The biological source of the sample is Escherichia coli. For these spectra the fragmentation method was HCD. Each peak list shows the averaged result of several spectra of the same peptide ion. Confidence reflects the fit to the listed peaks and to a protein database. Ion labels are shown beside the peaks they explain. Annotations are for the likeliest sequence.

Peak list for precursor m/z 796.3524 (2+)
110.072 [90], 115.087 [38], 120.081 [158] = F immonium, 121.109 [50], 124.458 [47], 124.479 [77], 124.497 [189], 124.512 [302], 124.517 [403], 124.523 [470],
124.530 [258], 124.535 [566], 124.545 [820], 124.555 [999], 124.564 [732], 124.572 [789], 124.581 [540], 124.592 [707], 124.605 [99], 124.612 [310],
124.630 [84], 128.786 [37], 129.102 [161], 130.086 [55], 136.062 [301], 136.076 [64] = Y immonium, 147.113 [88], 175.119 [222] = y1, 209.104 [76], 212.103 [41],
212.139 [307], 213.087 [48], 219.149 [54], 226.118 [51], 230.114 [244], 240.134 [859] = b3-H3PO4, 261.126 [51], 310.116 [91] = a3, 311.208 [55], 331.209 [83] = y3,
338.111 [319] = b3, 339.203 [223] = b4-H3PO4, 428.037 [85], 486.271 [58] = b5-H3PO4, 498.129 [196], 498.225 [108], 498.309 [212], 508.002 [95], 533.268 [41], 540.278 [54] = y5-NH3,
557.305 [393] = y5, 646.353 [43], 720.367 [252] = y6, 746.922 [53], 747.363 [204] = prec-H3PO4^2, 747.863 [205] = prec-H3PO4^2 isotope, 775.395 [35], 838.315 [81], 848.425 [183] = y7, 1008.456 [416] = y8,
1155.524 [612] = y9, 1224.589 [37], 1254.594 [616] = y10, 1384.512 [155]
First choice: T[Phospho]GVVFC[Carbamidomethyl]QYPEGVR
Confidence: 99%
Mods: phosphorylation on T1 and carbamidomethylation on C6
Elemental formula: C67H103N18O23PS
Monoisotopic mass: 1590.6902 Da
From protein: PTS system mannitol-specific EIICBA component (mtlA, P00550)
Stretches of unproven order: T1-V3, P9-E10, G11-V12